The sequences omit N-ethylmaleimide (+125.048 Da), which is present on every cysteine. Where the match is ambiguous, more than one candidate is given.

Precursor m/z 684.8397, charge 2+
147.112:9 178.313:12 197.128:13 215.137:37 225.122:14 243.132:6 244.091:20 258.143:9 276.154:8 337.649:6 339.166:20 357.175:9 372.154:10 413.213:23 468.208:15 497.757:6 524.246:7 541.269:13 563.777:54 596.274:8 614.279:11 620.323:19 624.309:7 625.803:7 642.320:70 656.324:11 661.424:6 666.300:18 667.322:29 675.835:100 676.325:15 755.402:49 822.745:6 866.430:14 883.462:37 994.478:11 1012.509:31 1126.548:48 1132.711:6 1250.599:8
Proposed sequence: ELNEQITQHEK
Assignment confidence: 99%
Modifications: none; Elemental formula: C57H93N17O22; Precursor mass error: -2.4 ppm; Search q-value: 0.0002; Residues whose order the peaks leave open: none
Peak annotations:
147.112 y1
276.154 y2
413.213 y3
541.269 y4
642.320 y5
755.402 y6
883.462 y7
1012.509 y8
1126.548 y9
563.777 y9++
620.323 y10++
243.132 b2
357.175 b3
614.279 b5
258.143 y2-H2O
524.246 y4-NH3
624.309 y5-H2O
866.430 y7-NH3
994.478 y8-H2O
497.757 y8-H2O++
225.122 b2-H2O
339.166 b3-H2O
468.208 b4-H2O
596.274 b5-H2O
215.137 a2
675.835 precursor-H2O++
676.325 precursor-NH3++
244.091 int. NE

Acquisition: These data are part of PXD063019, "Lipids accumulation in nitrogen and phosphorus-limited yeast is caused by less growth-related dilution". The study covers Yarrowia lipolytica and Rhodotorula toruloides. Sample conditions: strain: IFO0880; material: cells; method: label-free data-dependent acquisition, Orbitrap Fusion Lumos. The digestion used trypsin. Peptides were fragmented with HCD.